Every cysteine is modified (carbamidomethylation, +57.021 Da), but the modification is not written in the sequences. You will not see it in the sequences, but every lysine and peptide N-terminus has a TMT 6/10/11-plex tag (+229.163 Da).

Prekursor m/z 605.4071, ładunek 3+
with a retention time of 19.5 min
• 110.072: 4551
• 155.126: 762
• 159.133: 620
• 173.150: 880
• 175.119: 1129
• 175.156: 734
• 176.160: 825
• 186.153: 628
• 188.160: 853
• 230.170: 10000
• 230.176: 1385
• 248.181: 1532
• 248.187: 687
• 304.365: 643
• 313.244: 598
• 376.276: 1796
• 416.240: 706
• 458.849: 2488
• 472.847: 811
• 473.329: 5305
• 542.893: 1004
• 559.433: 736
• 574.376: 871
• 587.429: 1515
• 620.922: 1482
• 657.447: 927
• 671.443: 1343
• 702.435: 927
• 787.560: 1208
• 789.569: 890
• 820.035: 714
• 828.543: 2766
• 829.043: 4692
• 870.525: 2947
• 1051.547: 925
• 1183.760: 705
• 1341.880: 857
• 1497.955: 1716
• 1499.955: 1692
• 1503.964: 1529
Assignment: KKPAGATPK
Confidence in the match: 99%
Could also be: none found
Modifications: only the fixed ones
Formula: C72[13C]16H152N16[15N]4O19
Calculated monoisotopic mass: 1813.1961 Da
Bond coverage: 6 of 8
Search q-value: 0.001
Protein: Histone H1.5 (H1-5, P16401)
Location: 132-140
Organism: Homo sapiens
Observed mass: 1813.199 Da
Cleavage: one end was not made by the enzyme
Order not shown by the fragments: P3-A4, G5-A6
Labelled peaks: 376.276 = y1 +K; 473.329 = y2 +P; 574.376 = y3 +T; 702.435 = y5 +GA; 870.525 = y7 +PA; 587.429 = b1 +K; 472.847 = b2^2 +K; 620.922 = b6^2; 1341.880 = b7 +T; 671.443 = b7^2; 559.433 = a1; 230.170 = tag ion

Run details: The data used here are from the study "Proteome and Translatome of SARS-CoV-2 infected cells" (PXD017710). Organism(s): Homo sapiens. Conditions of this sample: run type: fraction series; material: cells; fraction: 8. Digestion was done with trypsin. Fragmentation: HCD; instrument: Q Exactive HF.